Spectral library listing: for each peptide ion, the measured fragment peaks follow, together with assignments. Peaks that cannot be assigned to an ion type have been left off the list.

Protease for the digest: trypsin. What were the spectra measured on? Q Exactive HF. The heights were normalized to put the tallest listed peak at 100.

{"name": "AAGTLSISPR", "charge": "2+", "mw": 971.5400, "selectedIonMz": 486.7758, "ions": {"143.081": [25.5, "b2"], "159.076": [2.8, "internal GT"], "173.128": [2.3, "internal LS-CO"], "175.118": [31.4, "y1"], "187.143": [6.0, "internal TL-CO"], "200.102": [5.0, "b3"], "201.122": [4.9, "internal LS"], "215.138": [2.5, "internal TL"], "255.144": [8.0, "y2-NH3"], "272.171": [14.5, "y2"], "283.139": [9.0, "b4-H2O"], "301.150": [5.3, "b4"], "359.203": [24.0, "y3"], "406.734": [6.3, "y8-H2O(2+)"], "472.286": [23.4, "y4"], "559.318": [100.0, "y5"], "672.402": [45.7, "y6"], "773.452": [5.6, "y7"], "812.456": [2.7, "y8-H2O"], "830.469": [50.9, "y8"]}}
Confidence: 0.99

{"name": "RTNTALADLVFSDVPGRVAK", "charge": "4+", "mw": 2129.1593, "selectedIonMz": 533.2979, "ions": {"143.117": [36.3, "internal VA-CO"], "157.133": [13.9, "internal AL-CO"], "171.112": [13.7, "internal VA"], "185.127": [4.1, "internal AL"], "201.123": [14.6, "y2-NH3"], "229.117": [10.1, "internal DL"], "300.154": [30.1, "internal LAD"], "350.133": [16.8, "internal FSD"], "473.245": [37.5, "b4"], "516.287": [4.3, "a5"], "538.298": [28.0, "y10(2+)"], "544.283": [78.9, "b5"], "587.831": [9.9, "y11(2+)"], "627.391": [100.0, "y6"], "657.364": [29.5, "b6"], "726.460": [18.9, "y7"], "841.484": [9.1, "y8"], "843.428": [65.2, "b8"], "928.520": [27.0, "y9"], "956.512": [4.7, "b9"], "1075.584": [25.2, "y10"]}}
Confidence: 0.99

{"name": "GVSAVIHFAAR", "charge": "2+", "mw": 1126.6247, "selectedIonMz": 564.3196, "ions": {"157.097": [20.5, "b2"], "175.118": [82.3, "y1"], "226.118": [20.7, "b3-H2O"], "244.129": [12.6, "b3"], "258.144": [5.9, "internal VSA"], "297.154": [37.8, "b4-H2O"], "301.163": [20.2, "y5(2+)"], "315.165": [29.1, "b4"], "464.261": [29.6, "y4"], "486.272": [33.0, "y9(2+)"], "601.319": [93.1, "y5"], "714.403": [100.0, "y6"], "813.472": [42.7, "y7"], "884.504": [5.2, "y8"], "971.539": [49.8, "y9"]}}
Confidence: 0.99

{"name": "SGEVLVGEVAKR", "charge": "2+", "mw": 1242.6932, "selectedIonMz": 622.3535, "ions": {"145.061": [7.1, "b2"], "175.119": [12.5, "y1"], "274.102": [62.0, "b3"], "345.176": [7.8, "a4"], "373.171": [39.4, "b4"], "436.270": [6.5, "y8(2+)"], "458.260": [4.7, "a5"], "468.243": [3.8, "b5-H2O"], "473.318": [6.5, "y4"], "485.804": [10.4, "y9(2+)"], "486.254": [25.0, "b5"], "602.360": [3.9, "y5"], "659.381": [100.0, "y6"], "758.450": [77.0, "y7"], "871.533": [62.4, "y8"], "970.601": [7.1, "y9"]}}
Confidence: 0.99

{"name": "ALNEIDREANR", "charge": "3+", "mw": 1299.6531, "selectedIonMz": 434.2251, "ions": {"157.133": [50.2, "a2"], "175.118": [12.7, "y1"], "185.128": [12.0, "b2"], "244.092": [4.2, "internal NE"], "323.174": [16.2, "y5(2+)"], "360.198": [2.4, "y3"], "380.688": [4.4, "y6(2+)"], "437.228": [12.0, "y7(2+)"], "501.750": [12.4, "y8(2+)"], "550.259": [20.0, "y9-NH3(2+)"], "558.771": [100.0, "y9(2+)"], "615.313": [10.7, "y10(2+)"], "743.341": [2.7, "y6-NH3"]}}
Confidence: 0.99